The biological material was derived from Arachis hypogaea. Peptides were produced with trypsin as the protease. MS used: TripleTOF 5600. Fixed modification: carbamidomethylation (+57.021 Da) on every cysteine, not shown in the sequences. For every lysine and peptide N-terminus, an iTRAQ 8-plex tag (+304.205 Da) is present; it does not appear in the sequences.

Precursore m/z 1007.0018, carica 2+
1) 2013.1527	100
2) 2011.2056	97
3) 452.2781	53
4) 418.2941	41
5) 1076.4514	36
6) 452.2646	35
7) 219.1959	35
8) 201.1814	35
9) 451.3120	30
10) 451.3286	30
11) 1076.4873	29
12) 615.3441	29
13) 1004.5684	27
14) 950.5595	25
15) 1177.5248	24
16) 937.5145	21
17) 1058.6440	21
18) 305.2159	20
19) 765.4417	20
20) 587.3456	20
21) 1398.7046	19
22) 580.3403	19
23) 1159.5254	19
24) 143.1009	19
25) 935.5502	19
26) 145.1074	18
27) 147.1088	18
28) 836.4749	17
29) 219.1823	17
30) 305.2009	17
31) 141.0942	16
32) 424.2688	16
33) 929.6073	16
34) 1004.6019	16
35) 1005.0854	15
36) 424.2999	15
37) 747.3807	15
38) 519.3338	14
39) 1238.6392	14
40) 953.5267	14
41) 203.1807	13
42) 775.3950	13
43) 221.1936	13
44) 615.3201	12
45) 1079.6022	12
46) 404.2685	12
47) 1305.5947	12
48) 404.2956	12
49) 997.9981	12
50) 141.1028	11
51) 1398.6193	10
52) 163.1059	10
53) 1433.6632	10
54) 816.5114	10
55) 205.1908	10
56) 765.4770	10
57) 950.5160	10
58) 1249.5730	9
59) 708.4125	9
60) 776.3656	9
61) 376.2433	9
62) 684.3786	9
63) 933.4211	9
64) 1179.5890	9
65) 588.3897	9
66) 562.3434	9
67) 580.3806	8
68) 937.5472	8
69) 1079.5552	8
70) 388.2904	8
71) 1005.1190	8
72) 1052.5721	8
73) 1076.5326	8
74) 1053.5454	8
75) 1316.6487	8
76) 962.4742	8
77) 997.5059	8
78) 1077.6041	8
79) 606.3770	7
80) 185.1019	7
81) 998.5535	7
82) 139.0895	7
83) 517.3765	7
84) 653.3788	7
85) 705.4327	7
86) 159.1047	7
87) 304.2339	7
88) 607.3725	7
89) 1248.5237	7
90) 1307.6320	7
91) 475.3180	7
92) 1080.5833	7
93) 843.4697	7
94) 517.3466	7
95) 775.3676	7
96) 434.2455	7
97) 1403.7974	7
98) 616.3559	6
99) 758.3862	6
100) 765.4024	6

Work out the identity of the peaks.
451.3120	y1
708.4125	y3
765.4417	y4
836.4749	y5
937.5145	y6
1052.5721	y7
1238.6392	y8
452.2781	b1
615.3441	b2
775.3676	b3
1076.4873	b5
1177.5248	b6
1305.5947	b8
1433.6632	b9
562.3434	y2-18
1159.5254	b6-18
587.3456	a2
747.3807	a3
997.9981	prec-18(2+)

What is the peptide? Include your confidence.
1) FYCWDTAGQEK (firm)

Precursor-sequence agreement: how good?
Theoretical m/z 1007.0034; mass error -1.6 ppm.

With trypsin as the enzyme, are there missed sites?
No, none.